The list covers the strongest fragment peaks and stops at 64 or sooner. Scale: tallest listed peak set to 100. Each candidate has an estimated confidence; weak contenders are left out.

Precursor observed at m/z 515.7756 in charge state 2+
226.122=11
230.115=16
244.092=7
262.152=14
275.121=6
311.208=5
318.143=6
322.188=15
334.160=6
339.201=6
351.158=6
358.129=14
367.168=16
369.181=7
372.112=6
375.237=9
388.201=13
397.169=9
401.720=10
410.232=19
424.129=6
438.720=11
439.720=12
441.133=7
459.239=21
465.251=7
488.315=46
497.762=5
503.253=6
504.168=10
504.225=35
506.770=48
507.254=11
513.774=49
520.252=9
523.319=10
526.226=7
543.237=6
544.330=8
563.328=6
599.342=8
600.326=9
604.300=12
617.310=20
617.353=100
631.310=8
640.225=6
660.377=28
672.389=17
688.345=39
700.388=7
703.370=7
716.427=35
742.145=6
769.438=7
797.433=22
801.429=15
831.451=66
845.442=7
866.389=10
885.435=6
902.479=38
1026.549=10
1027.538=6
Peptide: QADVELLSR (0.99)
Theoretical neutral mass: 1029.5455 Da
Error: -8.6 ppm
Explained intensity: 39%
Bonds covered: 7 of 8
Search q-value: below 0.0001
Species: Bos taurus
Residues whose order the peaks leave open: S8-R9
Peak labels: y2 262.152; y3 375.237; y4 488.315; y5 617.353; y6 716.427; y7 831.451; y8 902.479; b5 543.237; y5-H2O 599.342; y5-NH3 600.326; b4-NH3 397.169; precursor-H2O^2 506.770; precursor-NH3^2 507.254

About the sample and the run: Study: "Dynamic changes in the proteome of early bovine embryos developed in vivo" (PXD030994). Sample organism: Bos taurus. Embryo pools lysed, reduced, alkylated and Trypsin/LysC digested with PreOmics iST kit; one embryo-equivalent (~300 ng) on Aurora C18 nanoLC column, 120 min gradient, timsTOF Pro DDA-PASEF; spectral counting quantification. Experimental condition: strain: Holstein (donor dams); material: pooled embryos; setting: developed in vivo; time: blastocyst. The peptides come from proteins digested with trypsin. The measurements were made on timsTOF Pro.